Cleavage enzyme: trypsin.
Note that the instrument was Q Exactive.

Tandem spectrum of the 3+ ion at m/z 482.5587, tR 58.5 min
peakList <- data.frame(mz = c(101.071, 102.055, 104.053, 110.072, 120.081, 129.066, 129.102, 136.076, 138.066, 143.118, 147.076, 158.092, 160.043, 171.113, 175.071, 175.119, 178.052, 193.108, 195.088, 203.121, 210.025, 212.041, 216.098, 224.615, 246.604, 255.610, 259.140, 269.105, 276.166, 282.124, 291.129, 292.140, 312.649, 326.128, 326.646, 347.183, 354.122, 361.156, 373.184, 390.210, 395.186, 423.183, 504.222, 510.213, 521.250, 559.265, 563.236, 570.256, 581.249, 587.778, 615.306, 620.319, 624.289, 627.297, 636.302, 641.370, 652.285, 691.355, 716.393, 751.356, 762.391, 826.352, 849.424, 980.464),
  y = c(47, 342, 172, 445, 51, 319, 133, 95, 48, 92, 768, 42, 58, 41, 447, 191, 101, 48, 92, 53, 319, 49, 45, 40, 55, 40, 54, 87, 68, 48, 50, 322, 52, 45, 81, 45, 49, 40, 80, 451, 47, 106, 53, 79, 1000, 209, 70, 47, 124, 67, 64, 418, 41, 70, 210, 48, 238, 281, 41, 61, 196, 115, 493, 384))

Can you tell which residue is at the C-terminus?
Arginine, i.e. R.

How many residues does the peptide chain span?
It contains 14 residues.

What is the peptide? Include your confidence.
SSPGHMSAAVMNTR, 99%

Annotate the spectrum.
104.053 immonium M; 110.072 immonium H; 143.118 int(AV-CO); 147.076 a2; 158.092 y1-NH3; 171.113 int(AV); 175.071 b2; 175.119 y1; 195.088 int(GH); 216.098 int(NT); 259.140 y2-NH3; 269.105 int(HM); 276.166 y2; 292.140 int(PGH); 326.128 int(GHM); 361.156 int(MSAA); 373.184 y3-NH3; 390.210 y3; 423.183 int(PGHM); 504.222 y4-NH3; 510.213 int(PGHMS); 521.250 y4; 559.265 y10++; 581.249 int(PGHMSA); 587.778 y11++; 620.319 y5; 627.297 y12-H2O++; 636.302 y12++; 691.355 y6; 762.391 y7; 826.352 b9; 849.424 y8; 980.464 y9

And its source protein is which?
Jabba, isoform C (Jabba, B7YZK5), residues 347 to 360.

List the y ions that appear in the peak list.
y1, y2, y3, y4, y5, y6, y7, y8, y9, y10, y11 and y12.